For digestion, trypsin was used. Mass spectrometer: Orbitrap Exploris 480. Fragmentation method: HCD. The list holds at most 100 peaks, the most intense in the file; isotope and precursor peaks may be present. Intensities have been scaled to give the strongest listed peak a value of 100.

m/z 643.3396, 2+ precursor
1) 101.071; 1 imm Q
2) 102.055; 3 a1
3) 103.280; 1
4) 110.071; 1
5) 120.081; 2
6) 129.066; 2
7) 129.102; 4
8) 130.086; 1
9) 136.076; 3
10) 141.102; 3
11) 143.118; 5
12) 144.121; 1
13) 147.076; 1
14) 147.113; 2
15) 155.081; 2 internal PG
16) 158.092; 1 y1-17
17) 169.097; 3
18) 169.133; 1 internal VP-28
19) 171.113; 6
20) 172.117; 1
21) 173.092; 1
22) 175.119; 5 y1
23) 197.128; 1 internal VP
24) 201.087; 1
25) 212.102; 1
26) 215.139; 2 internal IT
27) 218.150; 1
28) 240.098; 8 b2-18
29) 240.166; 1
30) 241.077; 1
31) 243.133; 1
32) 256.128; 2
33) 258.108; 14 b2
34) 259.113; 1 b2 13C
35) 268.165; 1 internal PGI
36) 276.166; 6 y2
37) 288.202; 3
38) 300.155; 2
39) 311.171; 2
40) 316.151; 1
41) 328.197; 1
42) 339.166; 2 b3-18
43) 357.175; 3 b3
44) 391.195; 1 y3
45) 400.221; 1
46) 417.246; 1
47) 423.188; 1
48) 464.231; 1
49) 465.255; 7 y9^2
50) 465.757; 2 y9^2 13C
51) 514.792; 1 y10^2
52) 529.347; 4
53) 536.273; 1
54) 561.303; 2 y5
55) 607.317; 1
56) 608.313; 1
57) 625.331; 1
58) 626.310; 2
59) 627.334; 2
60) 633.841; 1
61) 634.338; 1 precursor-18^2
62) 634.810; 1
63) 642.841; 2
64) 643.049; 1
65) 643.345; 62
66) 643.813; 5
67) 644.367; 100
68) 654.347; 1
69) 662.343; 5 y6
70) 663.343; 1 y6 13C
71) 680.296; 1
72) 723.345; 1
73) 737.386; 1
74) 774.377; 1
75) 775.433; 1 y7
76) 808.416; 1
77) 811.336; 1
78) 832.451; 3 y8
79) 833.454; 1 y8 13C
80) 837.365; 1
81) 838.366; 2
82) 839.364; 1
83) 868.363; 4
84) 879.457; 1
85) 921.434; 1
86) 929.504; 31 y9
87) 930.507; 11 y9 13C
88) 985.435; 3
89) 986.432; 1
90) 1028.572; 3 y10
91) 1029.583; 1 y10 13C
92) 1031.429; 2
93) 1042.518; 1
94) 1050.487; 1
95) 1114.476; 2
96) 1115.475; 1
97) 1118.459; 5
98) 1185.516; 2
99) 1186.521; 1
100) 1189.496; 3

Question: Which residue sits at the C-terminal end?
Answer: It is arginine (R).

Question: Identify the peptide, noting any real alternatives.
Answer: EQVPGITGIDTR 99%
Probably mixed in: VAEFDDALM(ox)EK [z=2] - y1 147.113, b2 171.113, b3 300.155, y3 423.188, y4 536.273, y7 837.365